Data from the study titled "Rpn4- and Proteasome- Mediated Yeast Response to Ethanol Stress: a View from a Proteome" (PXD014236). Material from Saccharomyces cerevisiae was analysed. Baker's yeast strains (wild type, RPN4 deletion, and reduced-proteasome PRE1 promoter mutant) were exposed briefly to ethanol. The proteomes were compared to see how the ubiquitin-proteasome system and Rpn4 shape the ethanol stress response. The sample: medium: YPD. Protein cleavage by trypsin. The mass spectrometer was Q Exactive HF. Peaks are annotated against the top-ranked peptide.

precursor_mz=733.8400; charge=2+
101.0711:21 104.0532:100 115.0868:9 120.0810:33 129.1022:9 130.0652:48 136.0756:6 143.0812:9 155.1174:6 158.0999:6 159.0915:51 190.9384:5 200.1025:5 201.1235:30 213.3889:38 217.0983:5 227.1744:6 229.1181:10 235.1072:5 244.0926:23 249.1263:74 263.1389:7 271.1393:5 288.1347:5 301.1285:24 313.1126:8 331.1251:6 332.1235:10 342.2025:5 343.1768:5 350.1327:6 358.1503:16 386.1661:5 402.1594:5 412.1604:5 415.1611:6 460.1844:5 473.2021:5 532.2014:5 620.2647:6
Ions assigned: [(249.1263, "y2"), (143.0812, "b2"), (271.1393, "b3"), (386.1661, "b4"), (473.2021, "b5"), (620.2647, "b6"), (115.0868, "a2"), (200.1025, "internal AQ"), (217.0983, "internal SF-H2O"), (235.1072, "internal SF"), (244.0926, "internal QD"), (288.1347, "internal GVM"), (301.1285, "internal NW"), (313.1126, "internal QDS-H2O"), (331.1251, "internal QDS"), (332.1235, "internal DSF-H2O"), (343.1768, "internal WGV"), (350.1327, "internal DSF"), (358.1503, "internal NWG"), (402.1594, "internal AQDS"), (101.0711, "immonium Q"), (104.0532, "immonium M"), (120.0810, "immonium F"), (159.0915, "immonium W")]
Best candidate: AAQDSFAANWGVMV
Probability: 75%
Alternatives: another sequence or form (confidence 25%)
Precursor neutral mass: 1465.665 Da